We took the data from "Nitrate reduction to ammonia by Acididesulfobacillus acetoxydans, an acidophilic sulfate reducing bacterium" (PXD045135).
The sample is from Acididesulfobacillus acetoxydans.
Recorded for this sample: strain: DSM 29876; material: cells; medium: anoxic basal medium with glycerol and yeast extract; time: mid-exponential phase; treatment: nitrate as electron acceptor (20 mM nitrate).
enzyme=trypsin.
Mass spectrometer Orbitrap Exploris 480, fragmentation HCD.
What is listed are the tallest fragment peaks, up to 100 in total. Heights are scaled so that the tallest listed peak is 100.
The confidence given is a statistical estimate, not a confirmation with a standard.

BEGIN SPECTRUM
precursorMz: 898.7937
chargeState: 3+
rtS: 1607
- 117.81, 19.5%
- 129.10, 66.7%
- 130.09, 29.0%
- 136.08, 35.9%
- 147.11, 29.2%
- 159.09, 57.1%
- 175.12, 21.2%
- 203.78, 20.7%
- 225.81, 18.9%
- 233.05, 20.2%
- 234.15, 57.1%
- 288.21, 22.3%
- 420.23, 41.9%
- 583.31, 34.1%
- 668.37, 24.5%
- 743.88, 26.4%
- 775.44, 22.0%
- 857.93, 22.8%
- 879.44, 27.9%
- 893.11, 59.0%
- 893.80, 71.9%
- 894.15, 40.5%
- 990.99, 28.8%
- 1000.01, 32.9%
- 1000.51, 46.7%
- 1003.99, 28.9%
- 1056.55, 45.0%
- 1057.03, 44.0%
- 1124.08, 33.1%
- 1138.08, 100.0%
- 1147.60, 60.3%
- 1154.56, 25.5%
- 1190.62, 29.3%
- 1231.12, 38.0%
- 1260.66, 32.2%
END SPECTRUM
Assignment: SLREQERLEESQLNGQTLYWSK
Confidence in the match: uncertain, 60%
Next best: another sequence or form - uncertain, 40%
Observed mass: 2693.359 Da
Ions assigned:
y_1-H2O	129.10
y_1-NH3	130.09
imm(Y)	136.08
y_1	147.11
imm(W)	159.09
y_2	234.15
y_3	420.23
precursor-NH3^3	893.11
b_17^2	1000.01
b_17^2 isotope	1000.51
b_18^2	1056.55
b_19^2	1138.08
b_20^2	1231.12